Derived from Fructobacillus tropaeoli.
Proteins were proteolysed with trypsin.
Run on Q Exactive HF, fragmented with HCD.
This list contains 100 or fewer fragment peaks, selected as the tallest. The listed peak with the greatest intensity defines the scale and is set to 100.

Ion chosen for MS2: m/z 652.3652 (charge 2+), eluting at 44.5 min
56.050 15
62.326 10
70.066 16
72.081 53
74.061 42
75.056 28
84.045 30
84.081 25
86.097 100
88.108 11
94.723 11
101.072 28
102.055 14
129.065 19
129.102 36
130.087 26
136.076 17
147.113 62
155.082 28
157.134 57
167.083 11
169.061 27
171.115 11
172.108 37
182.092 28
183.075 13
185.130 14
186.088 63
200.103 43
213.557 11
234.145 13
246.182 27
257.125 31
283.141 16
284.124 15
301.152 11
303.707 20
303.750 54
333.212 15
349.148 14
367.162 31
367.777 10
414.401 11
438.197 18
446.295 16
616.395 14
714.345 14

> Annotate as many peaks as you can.
72.081 -> imm V; 74.061 -> imm T; 84.045 -> imm Q-NH3; 84.081 -> imm K-NH3; 86.097 -> imm L/I; 101.072 -> a1; 129.102 -> y1-H2O; 130.087 -> y1-NH3; 147.113 -> y1; 172.108 -> a2; 182.092 -> b2-H2O; 183.075 -> b2-NH3; 200.103 -> b2; 246.182 -> y2; 283.141 -> b3-H2O; 284.124 -> b3-NH3; 301.152 -> b3; 333.212 -> y3; 446.295 -> y4; 616.395 -> y6

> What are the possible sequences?
QATTAQSGILSVK
Confidence: 99%

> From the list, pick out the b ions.
b2 and b3.

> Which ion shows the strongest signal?
m/z 86.097 corresponds to imm L/I, i.e. the immonium ion of leucine or isoleucine.